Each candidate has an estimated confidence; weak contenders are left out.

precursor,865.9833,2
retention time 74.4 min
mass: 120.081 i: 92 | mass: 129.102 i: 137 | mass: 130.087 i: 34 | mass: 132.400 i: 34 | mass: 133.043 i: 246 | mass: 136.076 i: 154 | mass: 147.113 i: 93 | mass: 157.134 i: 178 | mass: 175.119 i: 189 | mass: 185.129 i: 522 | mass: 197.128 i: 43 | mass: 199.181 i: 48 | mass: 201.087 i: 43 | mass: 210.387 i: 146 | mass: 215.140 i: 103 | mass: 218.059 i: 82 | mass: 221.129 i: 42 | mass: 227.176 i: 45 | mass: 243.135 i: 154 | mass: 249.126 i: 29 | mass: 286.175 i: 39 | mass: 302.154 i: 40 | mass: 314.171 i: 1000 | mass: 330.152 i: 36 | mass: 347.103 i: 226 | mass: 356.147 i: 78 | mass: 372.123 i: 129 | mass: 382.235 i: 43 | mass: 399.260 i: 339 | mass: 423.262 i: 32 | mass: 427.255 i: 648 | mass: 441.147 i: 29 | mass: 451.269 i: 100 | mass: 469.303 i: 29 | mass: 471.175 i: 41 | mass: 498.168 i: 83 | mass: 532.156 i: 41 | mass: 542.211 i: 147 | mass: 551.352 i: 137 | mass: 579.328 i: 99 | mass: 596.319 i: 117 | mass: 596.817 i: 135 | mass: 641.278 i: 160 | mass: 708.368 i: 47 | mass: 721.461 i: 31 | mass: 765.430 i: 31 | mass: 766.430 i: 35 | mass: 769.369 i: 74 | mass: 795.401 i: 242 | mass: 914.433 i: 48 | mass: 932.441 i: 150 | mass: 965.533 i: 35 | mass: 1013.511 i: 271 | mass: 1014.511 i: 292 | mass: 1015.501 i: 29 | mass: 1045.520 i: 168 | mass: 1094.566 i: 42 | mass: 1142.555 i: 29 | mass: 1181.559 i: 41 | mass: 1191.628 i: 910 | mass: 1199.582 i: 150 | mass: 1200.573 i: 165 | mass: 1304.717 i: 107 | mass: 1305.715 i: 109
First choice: LAEIIPEEDAVKYLK
Certainty: 0.99
Competing matches: none
Share of listed intensity explained: 62%
Cleavages seen: 10 of 14
Species: Clostridioides difficile
Neutral mass: 1729.952 Da
Order not shown by the fragments: L1-A2, E8-D9, A10-V11, Y13-L14
Fragment assignments: 129.102 is y1-H2O, 130.087 is y1-NH3, 136.076 is immonium Y, 147.113 is y1, 157.134 is a2, 185.129 is b2, 199.181 is int II-CO, 201.087 is int AE, 215.140 is int EI-CO, 227.176 is int II, 243.135 is int EI, 286.175 is a3, 314.171 is b3, 356.147 is int PEE, 399.260 is a4, 423.262 is y3, 427.255 is b4, 471.175 is int PEED, 542.211 is int PEEDA, 551.352 is y4, 596.319 is y10++, 596.817 is y10++ isotope, 641.278 is int PEEDAV, 721.461 is y6, 766.430 is b7, 965.533 is y8, 1094.566 is y9, 1191.628 is y10, 1304.717 is y11, 1305.715 is y11 isotope

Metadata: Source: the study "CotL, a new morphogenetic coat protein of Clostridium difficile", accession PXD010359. This one is from Clostridioides difficile 630. Sample conditions: strain: 630; material: spores; extract: total spore proteins, urea 8 M. Proteolytic enzyme: trypsin. Instrument: Q Exactive HF; fragmentation: HCD.